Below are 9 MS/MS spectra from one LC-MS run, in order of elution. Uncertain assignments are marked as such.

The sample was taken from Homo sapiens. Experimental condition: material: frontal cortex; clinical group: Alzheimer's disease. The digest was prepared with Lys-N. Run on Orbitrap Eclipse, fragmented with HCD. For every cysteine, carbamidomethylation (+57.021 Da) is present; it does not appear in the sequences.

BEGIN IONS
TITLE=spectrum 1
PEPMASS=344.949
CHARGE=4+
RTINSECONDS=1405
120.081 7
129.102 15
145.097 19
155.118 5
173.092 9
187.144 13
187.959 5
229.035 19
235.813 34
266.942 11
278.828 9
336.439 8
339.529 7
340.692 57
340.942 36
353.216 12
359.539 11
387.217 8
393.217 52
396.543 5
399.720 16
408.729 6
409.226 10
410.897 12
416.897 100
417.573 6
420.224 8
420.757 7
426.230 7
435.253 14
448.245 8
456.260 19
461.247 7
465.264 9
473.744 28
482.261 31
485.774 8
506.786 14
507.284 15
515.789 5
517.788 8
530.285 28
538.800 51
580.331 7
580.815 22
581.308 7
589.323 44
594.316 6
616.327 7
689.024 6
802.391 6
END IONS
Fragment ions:
y5++: 353.216
y5+++: 235.813
y6+++ +E: 278.828
y7++ +E: 482.261
y8++ +L: 538.800
y8+++: 359.539
y9++ +T: 589.323
y9+++: 393.217
y10+++ +A: 416.897
y6-H2O++: 408.729
y6-NH3++: 409.226
y7-NH3++: 473.744
y8-NH3++: 530.285
y9-NH3++: 580.815
y10-NH3++: 616.327
precursor-NH3++++: 340.692
internal AT-CO: 145.097
internal AT: 173.092
immonium F: 120.081
precursor-NH3++++ M+1: 340.942
Likeliest peptide: KATLEEARRRF - 99%
Molecular formula: C59H101N21O17 | Calculated monoisotopic mass: 1375.7684 Da | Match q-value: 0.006 | Organism: Homo sapiens

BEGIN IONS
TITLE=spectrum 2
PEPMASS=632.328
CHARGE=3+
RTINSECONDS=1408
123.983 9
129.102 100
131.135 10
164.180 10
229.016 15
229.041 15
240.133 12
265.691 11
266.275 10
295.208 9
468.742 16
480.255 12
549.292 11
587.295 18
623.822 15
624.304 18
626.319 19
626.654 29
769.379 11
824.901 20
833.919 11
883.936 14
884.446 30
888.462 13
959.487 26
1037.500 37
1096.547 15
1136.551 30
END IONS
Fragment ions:
y8: 888.462
y9 +A: 959.487
y9++: 480.255
y10 +H: 1096.547
y14++: 769.379
y16++ +TQ: 883.936
b8++: 468.742
b10 +AE: 1136.551
y15-NH3++: 824.901
precursor-H2O+++: 626.319
precursor-NH3+++: 626.654
Likeliest peptide: KTQNDVLHAENVKAGRD - 90%
Molecular formula: C78H131N27O28 | Calculated monoisotopic mass: 1893.9657 Da | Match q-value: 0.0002 | Organism: Homo sapiens

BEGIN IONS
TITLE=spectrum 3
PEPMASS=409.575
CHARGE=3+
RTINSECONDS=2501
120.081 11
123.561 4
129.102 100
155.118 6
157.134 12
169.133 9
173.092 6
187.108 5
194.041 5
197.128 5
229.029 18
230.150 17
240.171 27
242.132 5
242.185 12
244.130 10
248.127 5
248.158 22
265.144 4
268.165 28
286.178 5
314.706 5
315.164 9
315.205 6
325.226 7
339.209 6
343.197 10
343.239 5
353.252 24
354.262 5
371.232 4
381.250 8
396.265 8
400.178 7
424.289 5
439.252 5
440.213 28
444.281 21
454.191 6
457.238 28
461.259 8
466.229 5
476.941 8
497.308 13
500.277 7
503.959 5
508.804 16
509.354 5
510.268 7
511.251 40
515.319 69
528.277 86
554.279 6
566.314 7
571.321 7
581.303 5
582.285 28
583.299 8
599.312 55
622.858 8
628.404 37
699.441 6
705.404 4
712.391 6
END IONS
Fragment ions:
y5: 515.319
y6 +L: 628.404
b6: 599.312
b7 +L: 712.391
b5-NH3++: 248.127
b6-H2O: 581.303
b6-NH3: 582.285
a6: 571.321
internal SLGL: 371.232
Likeliest peptide: KGTPQSLGLNLV - 60%; else KADQKGVTIIGP - 15%
Different peptides fit this precursor.

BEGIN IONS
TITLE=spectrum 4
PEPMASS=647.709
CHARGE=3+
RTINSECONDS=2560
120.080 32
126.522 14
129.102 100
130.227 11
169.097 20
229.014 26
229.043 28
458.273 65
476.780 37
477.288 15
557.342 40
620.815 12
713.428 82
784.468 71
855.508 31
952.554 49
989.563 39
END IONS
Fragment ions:
y4: 458.273
y5 +V: 557.342
y7 +GV: 713.428
y8 +A: 784.468
y9 +A: 855.508
y10 +P: 952.554
y10++: 476.780
b2++ +KK: 129.102
b10: 989.563
internal AP: 169.097
Likeliest peptide: KKTTTLSGTAPAAGVVPSRV - 90%
Molecular formula: C84H149N25O27 | Calculated monoisotopic mass: 1940.1055 Da | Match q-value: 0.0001 | Organism: Homo sapiens

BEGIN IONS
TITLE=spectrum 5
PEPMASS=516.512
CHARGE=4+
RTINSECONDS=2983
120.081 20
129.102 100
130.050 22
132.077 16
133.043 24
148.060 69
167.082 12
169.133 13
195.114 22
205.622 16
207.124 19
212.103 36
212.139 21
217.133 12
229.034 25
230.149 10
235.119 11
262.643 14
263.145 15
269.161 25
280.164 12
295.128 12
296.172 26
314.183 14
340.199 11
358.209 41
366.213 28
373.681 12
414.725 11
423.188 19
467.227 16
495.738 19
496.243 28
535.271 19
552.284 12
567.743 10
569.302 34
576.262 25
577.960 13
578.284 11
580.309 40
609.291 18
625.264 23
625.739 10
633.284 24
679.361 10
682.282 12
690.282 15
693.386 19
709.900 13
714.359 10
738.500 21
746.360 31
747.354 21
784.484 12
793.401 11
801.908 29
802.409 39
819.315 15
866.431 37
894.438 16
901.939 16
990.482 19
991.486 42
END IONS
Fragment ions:
y1 +E: 148.060
b7: 784.484
b12++: 679.361
b14++ +MN: 801.908
b15++ +E: 866.431
b15+++: 577.960
b16++ +A: 901.939
y1-H2O: 130.050
b14-NH3++: 793.401
immonium C(cam): 133.043
b14++ M+1: 802.409
Likeliest peptide: KAKTLEIEACRGMNEALE - 90%
Molecular formula: C85H147N25O30S2 | Calculated monoisotopic mass: 2062.0187 Da | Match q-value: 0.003 | Organism: Homo sapiens
Probably co-isolated: KTQPNLDNCPFHDQPHL, charge 4, m/z 516.00; its peaks: b2 230.149, y2 269.161, b3 358.209, y3 366.213, b5 569.302, y6 746.360, y8 990.482

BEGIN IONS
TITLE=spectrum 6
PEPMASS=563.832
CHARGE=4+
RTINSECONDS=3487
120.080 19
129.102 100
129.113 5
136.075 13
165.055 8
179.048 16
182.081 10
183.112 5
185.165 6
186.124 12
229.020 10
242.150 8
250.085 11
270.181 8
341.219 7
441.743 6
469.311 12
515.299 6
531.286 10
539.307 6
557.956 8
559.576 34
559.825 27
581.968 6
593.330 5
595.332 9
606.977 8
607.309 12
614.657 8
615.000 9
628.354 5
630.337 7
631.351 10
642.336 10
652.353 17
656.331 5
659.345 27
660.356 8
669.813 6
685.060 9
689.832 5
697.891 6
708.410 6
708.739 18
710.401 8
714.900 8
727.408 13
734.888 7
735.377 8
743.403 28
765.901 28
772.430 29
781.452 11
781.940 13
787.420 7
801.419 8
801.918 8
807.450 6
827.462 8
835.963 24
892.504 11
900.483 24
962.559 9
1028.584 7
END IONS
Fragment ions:
y5: 531.286
y6 +Q: 659.345
y7 +L: 772.430
y8 +Q: 900.483
y9 +K: 1028.584
y13++: 714.900
y14++ +G: 743.403
y15++ +K: 807.450
y16++ +G: 835.963
y17++ +I: 892.504
y17+++: 595.332
y18+++ +V: 628.354
y20+++ +GL: 685.060
y21+++ +A: 708.739
b5: 469.311
y8-H2O++: 441.743
y14-NH3++: 734.888
b2-NH3: 183.112
b3-H2O++: 120.080
precursor-NH3++++: 559.576
internal AGL: 242.150
internal GLV: 270.181
internal AGLV: 341.219
immonium R: 129.113
precursor-NH3++++ M+1: 559.825
Likeliest peptide: KAGLVIGKGGETIKQLQERAGV - 99%
Molecular formula: C98H174N30O30 | Calculated monoisotopic mass: 2251.3012 Da | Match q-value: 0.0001

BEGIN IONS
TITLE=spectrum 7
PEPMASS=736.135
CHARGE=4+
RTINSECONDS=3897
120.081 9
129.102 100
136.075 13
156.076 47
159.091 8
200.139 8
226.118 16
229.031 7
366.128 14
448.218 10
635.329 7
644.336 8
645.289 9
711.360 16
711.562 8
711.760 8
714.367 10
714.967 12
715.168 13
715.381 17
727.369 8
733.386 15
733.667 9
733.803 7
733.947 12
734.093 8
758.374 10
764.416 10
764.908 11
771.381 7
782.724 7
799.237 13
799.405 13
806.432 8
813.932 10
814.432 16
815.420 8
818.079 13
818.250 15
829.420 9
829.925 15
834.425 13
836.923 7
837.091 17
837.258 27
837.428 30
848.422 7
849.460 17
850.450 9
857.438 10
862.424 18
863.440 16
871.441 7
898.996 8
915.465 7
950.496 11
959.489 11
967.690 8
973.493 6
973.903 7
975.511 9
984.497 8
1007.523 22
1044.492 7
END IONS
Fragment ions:
y7: 714.367
y8 +T: 815.420
y11 +GDG: 1044.492
b14++: 764.416
b15++ +V: 813.932
b16++ +A: 849.460
b17++ +V: 898.996
y1-H2O: 129.102
b15++ M+1: 814.432
Likeliest peptide: KGIIDSTVSDQRQVVAVTGDGTNDGPALK - 90%
Molecular formula: C123H209N37O46 | Calculated monoisotopic mass: 2940.5152 Da | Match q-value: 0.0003 | Organism: Homo sapiens

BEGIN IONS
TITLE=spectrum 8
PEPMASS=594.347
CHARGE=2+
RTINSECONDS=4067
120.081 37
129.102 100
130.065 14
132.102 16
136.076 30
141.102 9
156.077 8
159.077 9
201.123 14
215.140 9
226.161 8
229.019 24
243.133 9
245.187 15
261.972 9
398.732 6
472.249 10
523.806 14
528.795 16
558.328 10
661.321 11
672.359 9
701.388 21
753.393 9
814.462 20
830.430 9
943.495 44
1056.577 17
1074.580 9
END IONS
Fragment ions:
y1 +L: 132.102
y2 +L: 245.187
b6: 701.388
b7 +I: 814.462
b8 +E: 943.495
b8++: 472.249
b9 +L: 1056.577
b9++: 528.795
b7-H2O++: 398.732
Likeliest peptide: KKSDLEIELL - 90%
Molecular formula: C53H94N12O18 | Calculated monoisotopic mass: 1186.6809 Da | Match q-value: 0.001 | Organism: Homo sapiens

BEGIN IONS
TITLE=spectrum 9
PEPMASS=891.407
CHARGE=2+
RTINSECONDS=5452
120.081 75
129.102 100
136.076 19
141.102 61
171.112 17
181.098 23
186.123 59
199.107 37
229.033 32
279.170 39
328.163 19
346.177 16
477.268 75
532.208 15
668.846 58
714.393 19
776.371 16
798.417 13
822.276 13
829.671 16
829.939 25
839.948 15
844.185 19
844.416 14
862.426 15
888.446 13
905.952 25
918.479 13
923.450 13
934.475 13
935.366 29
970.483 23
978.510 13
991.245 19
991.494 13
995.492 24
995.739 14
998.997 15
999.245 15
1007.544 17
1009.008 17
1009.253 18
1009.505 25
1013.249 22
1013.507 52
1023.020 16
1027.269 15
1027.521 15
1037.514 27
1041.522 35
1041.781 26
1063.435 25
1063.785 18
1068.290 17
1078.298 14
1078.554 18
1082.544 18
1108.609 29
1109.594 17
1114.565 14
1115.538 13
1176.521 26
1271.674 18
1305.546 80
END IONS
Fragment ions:
y2 +FI: 279.170
y4 +PT: 477.268
b6: 822.276
b7 +I: 935.366
b8 +Q: 1063.435
b8++: 532.208
b9 +L: 1176.521
b10 +E: 1305.546
internal PTF-H2O: 328.163
internal PTF: 346.177
immonium F: 120.081
Likeliest peptide: KDCEECIQLEPTFI - 90%
Molecular formula: C76H120N18O27S2 | Calculated monoisotopic mass: 1780.8012 Da | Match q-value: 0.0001 | Organism: Homo sapiens